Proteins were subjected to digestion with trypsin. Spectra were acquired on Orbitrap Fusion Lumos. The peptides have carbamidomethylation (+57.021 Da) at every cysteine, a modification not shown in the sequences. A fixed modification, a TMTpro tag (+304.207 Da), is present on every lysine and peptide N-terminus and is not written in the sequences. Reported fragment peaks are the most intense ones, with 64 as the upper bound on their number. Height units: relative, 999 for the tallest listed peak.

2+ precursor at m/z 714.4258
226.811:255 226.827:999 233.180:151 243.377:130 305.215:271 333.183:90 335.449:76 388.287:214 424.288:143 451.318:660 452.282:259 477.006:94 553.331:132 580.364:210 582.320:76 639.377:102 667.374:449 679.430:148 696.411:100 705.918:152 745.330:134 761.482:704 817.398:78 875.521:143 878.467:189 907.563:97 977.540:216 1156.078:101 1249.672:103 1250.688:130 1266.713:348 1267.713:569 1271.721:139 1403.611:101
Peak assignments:
451.318 y(1)+
761.482 y(4)+
875.521 y(5)+
452.282 b(1)+
553.331 b(2)+
667.374 b(3)+
878.467 b(5)+
977.540 b(6)+
424.288 a(1)+
639.377 a(3)+
705.918 precursor-NH3++
305.215 cleaved tag
Proposed sequence: FTNPNVK
P(correct): 95%
Mods: only the fixed ones
Intensity explained: 44%
Cleavages seen: 5 of 6
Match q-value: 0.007
Observed mass: 1426.837 Da